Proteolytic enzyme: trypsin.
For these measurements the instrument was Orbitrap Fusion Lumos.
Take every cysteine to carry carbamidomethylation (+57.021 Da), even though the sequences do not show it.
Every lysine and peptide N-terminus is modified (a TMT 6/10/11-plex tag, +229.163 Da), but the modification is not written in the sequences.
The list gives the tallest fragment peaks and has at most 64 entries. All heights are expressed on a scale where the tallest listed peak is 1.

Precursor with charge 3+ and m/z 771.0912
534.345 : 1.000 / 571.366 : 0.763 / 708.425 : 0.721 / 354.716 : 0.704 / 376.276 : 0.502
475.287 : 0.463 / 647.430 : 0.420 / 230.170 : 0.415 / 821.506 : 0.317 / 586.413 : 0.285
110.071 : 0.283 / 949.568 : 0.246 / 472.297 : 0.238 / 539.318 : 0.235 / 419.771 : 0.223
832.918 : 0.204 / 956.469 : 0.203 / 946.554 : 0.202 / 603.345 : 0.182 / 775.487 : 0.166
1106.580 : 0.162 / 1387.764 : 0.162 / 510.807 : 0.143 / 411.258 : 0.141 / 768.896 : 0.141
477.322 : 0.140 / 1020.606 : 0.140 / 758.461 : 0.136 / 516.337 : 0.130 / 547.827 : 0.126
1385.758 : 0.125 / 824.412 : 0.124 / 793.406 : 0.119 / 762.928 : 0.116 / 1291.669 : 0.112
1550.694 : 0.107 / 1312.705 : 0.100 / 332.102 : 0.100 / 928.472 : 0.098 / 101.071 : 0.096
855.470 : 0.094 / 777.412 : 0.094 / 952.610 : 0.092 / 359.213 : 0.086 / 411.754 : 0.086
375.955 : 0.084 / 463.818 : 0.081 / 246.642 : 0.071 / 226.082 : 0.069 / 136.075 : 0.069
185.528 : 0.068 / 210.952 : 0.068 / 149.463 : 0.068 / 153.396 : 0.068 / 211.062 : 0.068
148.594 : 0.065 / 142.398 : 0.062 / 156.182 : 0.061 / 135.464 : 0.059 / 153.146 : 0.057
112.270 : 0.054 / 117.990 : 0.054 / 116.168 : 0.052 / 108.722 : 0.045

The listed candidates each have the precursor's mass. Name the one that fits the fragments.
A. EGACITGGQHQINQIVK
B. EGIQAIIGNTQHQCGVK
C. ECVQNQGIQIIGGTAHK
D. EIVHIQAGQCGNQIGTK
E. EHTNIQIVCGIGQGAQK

(D)
Tally of matched b and y ions: 2 for A, 2 for B, 2 for C, 23 for D and 2 for E.

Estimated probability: 0.99
Marked peaks: imm Q = 101.071 | imm H = 110.071 | intact tag = 230.170 | CGN internal = 332.102 | b4++ = 354.716 | b1+ = 359.213 | y1+ = 376.276 | b5++ = 411.258 | b2+ = 472.297 | b6++ = 475.287 | y2+ = 477.322 | b7++ = 510.807 | y3-H2O+ = 516.337 | y3+ = 534.345 | b8++ = 539.318 | b3+ = 571.366 | b9++ = 603.345 | y4+ = 647.430 | b4+ = 708.425 | y5-NH3+ = 758.461 | b12++ = 768.896 | y5+ = 775.487 | b5+ = 821.506 | b13-NH3++ = 824.412 | b13++ = 832.918 | y7+ = 946.554 | b6+ = 949.568 | b7+ = 1020.606 | y8+ = 1106.580 | y10+ = 1291.669